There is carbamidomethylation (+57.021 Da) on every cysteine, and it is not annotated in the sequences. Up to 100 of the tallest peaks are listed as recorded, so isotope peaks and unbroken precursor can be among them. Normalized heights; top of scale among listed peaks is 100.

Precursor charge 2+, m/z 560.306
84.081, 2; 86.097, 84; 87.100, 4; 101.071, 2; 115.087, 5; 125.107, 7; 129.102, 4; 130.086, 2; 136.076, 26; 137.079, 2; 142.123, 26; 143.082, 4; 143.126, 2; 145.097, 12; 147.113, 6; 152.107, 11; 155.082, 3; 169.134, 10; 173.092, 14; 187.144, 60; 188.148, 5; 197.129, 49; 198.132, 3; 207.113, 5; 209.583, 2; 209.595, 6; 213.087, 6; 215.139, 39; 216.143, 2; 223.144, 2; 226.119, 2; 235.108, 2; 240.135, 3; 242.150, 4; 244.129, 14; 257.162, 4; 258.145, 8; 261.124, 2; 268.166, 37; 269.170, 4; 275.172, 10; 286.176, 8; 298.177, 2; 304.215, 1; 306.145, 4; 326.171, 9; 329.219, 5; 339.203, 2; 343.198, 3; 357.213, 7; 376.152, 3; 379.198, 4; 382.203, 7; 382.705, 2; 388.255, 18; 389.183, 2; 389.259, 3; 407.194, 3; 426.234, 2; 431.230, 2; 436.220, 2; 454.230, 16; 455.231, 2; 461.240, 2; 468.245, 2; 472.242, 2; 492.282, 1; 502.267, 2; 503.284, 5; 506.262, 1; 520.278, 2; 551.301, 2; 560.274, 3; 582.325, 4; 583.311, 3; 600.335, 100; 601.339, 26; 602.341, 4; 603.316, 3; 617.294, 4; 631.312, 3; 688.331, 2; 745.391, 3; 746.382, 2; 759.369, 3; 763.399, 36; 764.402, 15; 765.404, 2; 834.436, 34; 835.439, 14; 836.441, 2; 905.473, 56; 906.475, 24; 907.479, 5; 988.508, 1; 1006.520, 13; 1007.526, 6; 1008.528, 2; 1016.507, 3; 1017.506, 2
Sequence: LTAAYPDLQK (firm)
Elemental formula: C51H82N12O16 | Calculated mass: 1118.5972 Da | Share of listed intensity explained: 88% | Protein: Sll1663 protein (sll1663, P72807) | Position in protein: 98-107 | Precursor neutral mass: 1118.597 Da | Order not fixed by the main ion series: none
Matched peaks: [(84.081, "immonium K-NH3"), (86.097, "immonium L/I"), (87.100, "immonium L/I 13C"), (101.071, "immonium Q"), (115.087, "internal AA-CO"), (129.102, "y1-H2O"), (130.086, "y1-NH3"), (136.076, "immonium Y"), (137.079, "immonium Y 13C"), (143.082, "internal AA"), (145.097, "internal TA-CO"), (147.113, "y1"), (155.082, "internal TA-H2O"), (173.092, "internal TA"), (187.144, "a2"), (188.148, "a2 13C"), (197.129, "b2-H2O"), (198.132, "b2-H2O 13C"), (207.113, "internal AY-CO"), (213.087, "internal PD"), (215.139, "b2"), (216.143, "b2 13C"), (226.119, "internal TAA-H2O"), (235.108, "internal AY"), (242.150, "internal LQ"), (244.129, "internal TAA"), (257.162, "y2-H2O"), (258.145, "y2-NH3"), (261.124, "internal YP"), (268.166, "b3-H2O"), (269.170, "b3-H2O 13C"), (275.172, "y2"), (286.176, "b3"), (306.145, "internal AAY"), (326.171, "internal PDL"), (329.219, "a4"), (339.203, "b4-H2O"), (357.213, "b4"), (376.152, "internal YPD"), (382.203, "y6 2+"), (382.705, "y6 2+ 13C"), (388.255, "y3"), (389.259, "y3 13C"), (407.194, "internal TAAY"), (454.230, "internal PDLQ"), (455.231, "internal PDLQ 13C"), (492.282, "a5"), (502.267, "b5-H2O"), (503.284, "y4"), (520.278, "b5"), (551.301, "precursor-H2O 2+"), (582.325, "y5-H2O"), (583.311, "y5-NH3"), (600.335, "y5"), (601.339, "y5 13C"), (602.341, "y5 13C2"), (745.391, "y6-H2O"), (763.399, "y6"), (764.402, "y6 13C"), (765.404, "y6 13C2"), (834.436, "y7"), (835.439, "y7 13C"), (836.441, "y7 13C2"), (905.473, "y8"), (906.475, "y8 13C"), (907.479, "y8 13C2"), (988.508, "y9-H2O"), (1006.520, "y9"), (1007.526, "y9 13C"), (1008.528, "y9 13C2")]

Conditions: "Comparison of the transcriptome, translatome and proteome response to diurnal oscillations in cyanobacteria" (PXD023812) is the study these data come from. The sample material stems from Synechocystis sp. PCC 6803 substr. GT-I. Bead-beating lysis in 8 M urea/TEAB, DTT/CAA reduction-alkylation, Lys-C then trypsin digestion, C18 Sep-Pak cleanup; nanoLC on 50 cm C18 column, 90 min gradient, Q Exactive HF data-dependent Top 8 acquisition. Sample conditions: strain: PCC 6803 substrain GT-I; material: cells; medium: BG-11; setting: turbidostat photobioreactor, artificial day-night light regime, 7% CO2. The digesting enzyme was trypsin. The measurements used Q Exactive HF as the mass spectrometer and HCD for fragmentation.